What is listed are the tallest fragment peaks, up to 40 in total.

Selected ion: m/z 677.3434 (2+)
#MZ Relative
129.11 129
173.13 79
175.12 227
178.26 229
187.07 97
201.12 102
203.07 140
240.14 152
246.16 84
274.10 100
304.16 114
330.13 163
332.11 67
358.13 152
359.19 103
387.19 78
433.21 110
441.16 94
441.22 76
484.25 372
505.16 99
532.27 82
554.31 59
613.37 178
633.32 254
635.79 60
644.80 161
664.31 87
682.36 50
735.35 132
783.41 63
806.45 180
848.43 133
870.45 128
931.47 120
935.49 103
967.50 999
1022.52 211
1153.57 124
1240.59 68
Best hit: LSGEPSTQLHER (prob. 99%)
Modified residues: none | Calculated monoisotopic mass: 1352.6684 Da | Precursor mass error: +2.8 ppm | Intensity explained: 50% | Cleavages seen: 10 of 11 | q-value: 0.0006 | Source protein: Probable glutathione S-transferase protein (RHE_PB00095, Q2K220) | Residues: 262-273 | Taxon: Rhizobium etli
Labelled peaks:
ion	m/z
y8	967.50
y8++	484.25
y1	175.12
b3-H2O	240.14
y7	870.45
y10	1153.57
y2	304.16
a4	359.19
b2	201.12
internal SGE	274.10
internal GE	187.07
a2	173.13
b4	387.19
y3	441.22
y11	1240.59
y6	783.41
y4	554.31
y5	682.36

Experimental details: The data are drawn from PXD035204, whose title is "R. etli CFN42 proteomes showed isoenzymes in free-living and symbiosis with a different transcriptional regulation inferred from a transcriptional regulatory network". The sample was obtained from Rhizobium etli CFN 42. The sample: strain: CFN42; material: free-living cells; setting: free-living culture; time: 6 h growth; medium: minimal medium with ammonium chloride and succinate. Proteolytic enzyme: trypsin. Run on LTQ, fragmented with HCD.